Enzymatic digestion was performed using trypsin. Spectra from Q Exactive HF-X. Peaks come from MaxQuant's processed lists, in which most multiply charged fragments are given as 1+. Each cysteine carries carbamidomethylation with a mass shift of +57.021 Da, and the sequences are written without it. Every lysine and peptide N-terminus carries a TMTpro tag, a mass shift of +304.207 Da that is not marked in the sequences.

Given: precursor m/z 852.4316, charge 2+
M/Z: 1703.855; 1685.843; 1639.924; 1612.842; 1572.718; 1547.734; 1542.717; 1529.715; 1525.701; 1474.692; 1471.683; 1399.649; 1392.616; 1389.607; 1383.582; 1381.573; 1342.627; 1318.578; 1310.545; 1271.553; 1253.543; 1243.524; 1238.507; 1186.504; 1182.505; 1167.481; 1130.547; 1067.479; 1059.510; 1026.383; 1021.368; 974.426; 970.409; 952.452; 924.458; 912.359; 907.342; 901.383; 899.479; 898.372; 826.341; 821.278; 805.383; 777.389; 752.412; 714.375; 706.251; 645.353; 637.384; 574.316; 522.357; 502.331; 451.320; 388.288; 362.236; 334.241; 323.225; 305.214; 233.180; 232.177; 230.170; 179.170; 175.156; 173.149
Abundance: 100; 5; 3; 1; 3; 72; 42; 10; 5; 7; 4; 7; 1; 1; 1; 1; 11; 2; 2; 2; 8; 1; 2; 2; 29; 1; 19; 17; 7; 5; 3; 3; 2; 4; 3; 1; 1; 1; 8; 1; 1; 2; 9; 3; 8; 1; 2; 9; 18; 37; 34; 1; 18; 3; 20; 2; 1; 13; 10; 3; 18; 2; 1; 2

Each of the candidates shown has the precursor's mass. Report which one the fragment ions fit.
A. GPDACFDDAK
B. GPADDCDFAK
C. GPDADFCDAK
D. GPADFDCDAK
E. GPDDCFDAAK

A
How many b and y ions does each candidate match? 16 for A, 8 for B, 12 for C, 10 for D and 8 for E.

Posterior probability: 99%
Explained peaks:
  305.21 cleaved tag
  334.24 a1
  362.24 b1
  451.32 y1
  522.36 y2
  574.32 b3
  637.38 y3
  645.35 b4
  706.25 int PDACFD
  752.41 y4
  777.39 a5
  805.38 b5
  899.48 y5
  924.46 a6
  952.45 b6
  1059.51 y6
  1067.48 b7
  1130.55 y7
  1182.51 b8
  1253.54 b9
  1342.63 y9
  1703.86 prec